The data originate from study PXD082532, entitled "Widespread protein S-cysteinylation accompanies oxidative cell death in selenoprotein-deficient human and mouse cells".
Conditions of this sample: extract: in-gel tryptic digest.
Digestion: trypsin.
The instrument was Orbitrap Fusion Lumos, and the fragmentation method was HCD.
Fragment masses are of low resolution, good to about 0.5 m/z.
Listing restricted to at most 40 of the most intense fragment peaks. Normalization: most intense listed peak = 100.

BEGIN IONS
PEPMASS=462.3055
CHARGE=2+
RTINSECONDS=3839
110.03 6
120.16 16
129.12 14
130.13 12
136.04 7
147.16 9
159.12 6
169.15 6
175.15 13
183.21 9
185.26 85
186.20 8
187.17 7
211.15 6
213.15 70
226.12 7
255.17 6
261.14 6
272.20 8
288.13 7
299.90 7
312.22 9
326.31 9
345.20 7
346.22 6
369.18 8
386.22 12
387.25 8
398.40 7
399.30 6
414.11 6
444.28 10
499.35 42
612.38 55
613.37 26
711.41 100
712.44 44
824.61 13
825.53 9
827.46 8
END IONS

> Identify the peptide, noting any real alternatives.
VLVLLNPR
Confidence: 99%
Alternative assignments: none

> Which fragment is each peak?
y1 175.15 | a2 185.26 | b2 213.15 | y2-NH3 255.17 | y2 272.20 | b3 312.22 | y3-NH3 369.18 | y3 386.22 | y4 499.35 | y5 612.38 | y5 isotope 613.37 | y6 711.41 | y6 isotope 712.44 | y7 824.61